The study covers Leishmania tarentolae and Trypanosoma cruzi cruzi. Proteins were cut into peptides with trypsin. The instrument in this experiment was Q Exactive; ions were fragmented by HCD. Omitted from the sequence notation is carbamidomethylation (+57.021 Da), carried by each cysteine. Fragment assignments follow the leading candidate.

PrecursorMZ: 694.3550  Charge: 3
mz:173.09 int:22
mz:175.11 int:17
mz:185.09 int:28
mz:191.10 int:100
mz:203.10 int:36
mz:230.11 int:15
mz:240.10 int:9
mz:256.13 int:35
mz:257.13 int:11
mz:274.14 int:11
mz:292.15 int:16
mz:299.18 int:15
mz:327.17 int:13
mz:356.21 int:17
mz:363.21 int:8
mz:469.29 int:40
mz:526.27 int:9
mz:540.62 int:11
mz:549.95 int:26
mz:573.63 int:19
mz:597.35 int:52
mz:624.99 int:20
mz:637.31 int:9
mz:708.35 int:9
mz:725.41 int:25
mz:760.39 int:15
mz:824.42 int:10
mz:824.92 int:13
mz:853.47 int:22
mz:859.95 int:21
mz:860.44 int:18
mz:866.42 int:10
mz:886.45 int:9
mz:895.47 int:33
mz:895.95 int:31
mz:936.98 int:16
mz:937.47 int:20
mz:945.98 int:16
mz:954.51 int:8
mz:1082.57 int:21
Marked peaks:
191.10	y2
292.15	y3
356.21	b3
469.29	b4
597.35	b5
299.18	b5++
725.41	b6
363.21	b6++
853.47	b7
954.51	b8
1082.57	b9
760.39	b13++
824.42	b15++
859.95	b16++
895.47	b17++
945.98	b18++
173.09	y2-H2O
274.14	y3-H2O
937.47	b8-NH3
886.45	b17-H2O++
936.98	b18-H2O++
175.11	internal TT-CO
185.09	internal TT-H2O
203.10	internal TT
230.11	internal QT
257.13	internal QQ
824.92	b15++ isotope
Hits:
* RQALQQQTQKGHDGAAATTA 0.99
PTMs: none | Calculated mass: 2080.0410 Da | Mass error: +1.1 ppm | Cleavages seen: 12 of 19 | Organism: Leishmania tarentolae